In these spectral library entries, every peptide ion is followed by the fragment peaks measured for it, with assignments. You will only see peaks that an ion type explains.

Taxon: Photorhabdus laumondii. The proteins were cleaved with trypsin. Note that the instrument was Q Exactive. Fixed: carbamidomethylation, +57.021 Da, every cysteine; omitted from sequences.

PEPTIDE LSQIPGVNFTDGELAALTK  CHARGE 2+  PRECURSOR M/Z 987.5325
147.113 : 24 (y1) | 155.082 : 56 (PG internal) | 183.113 : 38 (b2-18) | 201.124 : 24 (b2)
214.155 : 75 (QI-28 internal) | 216.098 : 68 (SQ internal) | 242.150 : 31 (QI internal) | 248.161 : 69 (y2)
254.150 : 57 (PGV internal) | 301.188 : 15 (a3) | 311.172 : 516 (b3-18) | 329.182 : 668 (b3)
361.245 : 45 (y3) | 367.236 : 15 (IPGV internal) | 368.193 : 56 (PGVN internal) | 414.271 : 132 (y4-18)
424.260 : 17 (b4-18) | 426.235 : 24 (SQIP internal) | 432.281 : 55 (y4) | 442.267 : 155 (b4)
503.319 : 37 (y5) | 515.261 : 48 (PGVNF internal) | 616.309 : 14 (PGVNFT internal) | 616.404 : 45 (y6)
695.411 : 32 (b7) | 757.896 : 36 (y15-18^2) | 758.393 : 47 (y15-17^2) | 766.902 : 556 (y15^2)
802.467 : 167 (y8) | 823.444 : 52 (y16^2) | 823.945 : 73 (y16^2 isotope) | 917.498 : 45 (y9)
1018.542 : 115 (y10) | 1165.612 : 90 (y11) | 1262.630 : 15 (y12-17) | 1279.655 : 188 (y12)
1435.748 : 75 (y14) | 1514.789 : 49 (y15-18) | 1515.782 : 61 (y15-17) | 1532.798 : 1000 (y15)
1645.886 : 26 (y16)
Match confidence: 0.99

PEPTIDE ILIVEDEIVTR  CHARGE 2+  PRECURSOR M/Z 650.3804
102.056 : 17 (imm. E) | 173.129 : 10 (VT-28 internal) | 175.119 : 88 (y1) | 185.165 : 211 (IV-28 internal)
199.181 : 794 (a2) | 201.123 : 32 (VT internal) | 213.160 : 124 (IV internal) | 227.176 : 1000 (b2)
229.119 : 43 (VE internal) | 276.167 : 59 (y2) | 326.244 : 29 (LIV internal) | 340.260 : 172 (b3)
342.203 : 35 (IVE internal) | 358.163 : 13 (DEI internal) | 374.121 : 12 (EDE internal) | 375.236 : 60 (y3)
411.332 : 14 (a4) | 439.328 : 16 (b4) | 455.287 : 20 (LIVE internal) | 457.232 : 14 (IVED internal)
473.189 : 11 (VEDE internal) | 480.756 : 12 (y8^2) | 488.320 : 70 (y4) | 537.299 : 15 (y9^2)
617.362 : 157 (y5) | 732.389 : 240 (y6) | 843.421 : 50 (y7-18) | 861.432 : 622 (y7)
960.500 : 786 (y8) | 1055.569 : 19 (y9-18) | 1073.585 : 657 (y9) | 1186.672 : 65 (y10)
Match confidence: 0.99

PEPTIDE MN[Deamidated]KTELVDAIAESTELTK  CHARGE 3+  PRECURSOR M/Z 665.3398
147.113 : 51 (y1) | 157.134 : 78 (AI-28 internal) | 173.092 : 135 (AE-28 internal) | 185.129 : 69 (AI internal)
187.071 : 38 (DA internal) | 201.087 : 146 (AE internal) | 215.102 : 32 (VD internal) | 231.097 : 46 (TE internal)
244.129 : 49 (N[Deamidated]K internal) | 248.161 : 118 (y2) | 286.141 : 34 (VDA internal) | 288.120 : 32 (AES internal)
300.155 : 31 (DAI internal) | 344.183 : 45 (TEL internal) | 361.245 : 130 (y3) | 375.170 : 51 (b3)
466.724 : 155 (b8^2) | 490.287 : 79 (y4) | 502.243 : 155 (b9^2) | 591.335 : 111 (y5)
605.259 : 39 (b5) | 678.368 : 385 (y6) | 686.378 : 30 (y13-18^2) | 718.342 : 139 (b6)
789.396 : 104 (y7-18) | 807.410 : 471 (y7) | 817.413 : 99 (b7) | 860.437 : 65 (y8-18)
878.447 : 1000 (y8) | 932.440 : 145 (b8) | 975.480 : 34 (a9) | 985.476 : 64 (b9-18)
986.463 : 35 (b9-18 isotope) | 991.533 : 143 (y9) | 1003.479 : 491 (b9) | 1062.565 : 52 (y10)
1116.566 : 55 (b10) | 1177.594 : 74 (y11)
Match confidence: 0.98